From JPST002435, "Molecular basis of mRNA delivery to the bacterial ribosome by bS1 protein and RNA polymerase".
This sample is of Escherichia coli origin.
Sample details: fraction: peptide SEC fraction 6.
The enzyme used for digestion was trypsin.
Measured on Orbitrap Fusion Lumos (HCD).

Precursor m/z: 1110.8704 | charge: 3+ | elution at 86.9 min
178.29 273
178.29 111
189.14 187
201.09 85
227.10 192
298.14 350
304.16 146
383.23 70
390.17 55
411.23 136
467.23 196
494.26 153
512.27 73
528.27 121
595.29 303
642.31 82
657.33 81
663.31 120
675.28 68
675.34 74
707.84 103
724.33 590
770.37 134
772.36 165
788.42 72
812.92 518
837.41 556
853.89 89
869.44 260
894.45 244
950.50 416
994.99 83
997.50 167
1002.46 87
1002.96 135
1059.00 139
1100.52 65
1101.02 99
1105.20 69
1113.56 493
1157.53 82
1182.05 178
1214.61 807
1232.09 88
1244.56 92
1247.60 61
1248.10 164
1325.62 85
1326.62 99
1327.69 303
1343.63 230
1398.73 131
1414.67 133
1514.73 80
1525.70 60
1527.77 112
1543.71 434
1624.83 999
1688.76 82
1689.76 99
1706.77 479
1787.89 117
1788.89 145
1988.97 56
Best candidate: IEDGINQVQC(cam)SVAEYPEAITYLLEQYDR(me), 70%; or IEDGINQVQC(cam)SVAEYPEAITYLLEQYD(me)R, 20%
Localization is not certain.
Annotation for the leading candidate:
189.14  y(1)
201.09  int AE
227.10  int PE
298.14  int PEA
304.16  y(2)
390.17  int EYP
411.23  int PEAI
467.23  y(3)
512.27  int PEAIT
528.27  b(5)
595.29  y(4)
642.31  b(6)
675.34  int PEAITY
724.33  y(5)
770.37  b(7)
812.92  y(13)^2
837.41  y(6)
869.44  b(8)
894.45  y(14)^2
950.50  y(7)
997.50  b(9)
1105.20  parent-NH3^3
1113.56  y(8)
1157.53  b(10)
1214.61  y(9)
1244.56  b(11)
1325.62  b(12)-H2O
1326.62  b(12)-H2O M+1
1327.69  y(10)
1343.63  b(12)
1398.73  y(11)
1414.67  b(13)
1525.70  b(14)-H2O
1527.77  y(12)
1543.71  b(14)
1624.83  y(13)
1688.76  b(15)-H2O
1689.76  b(15)-NH3
1706.77  b(15)
1787.89  y(14)
1788.89  y(14) M+1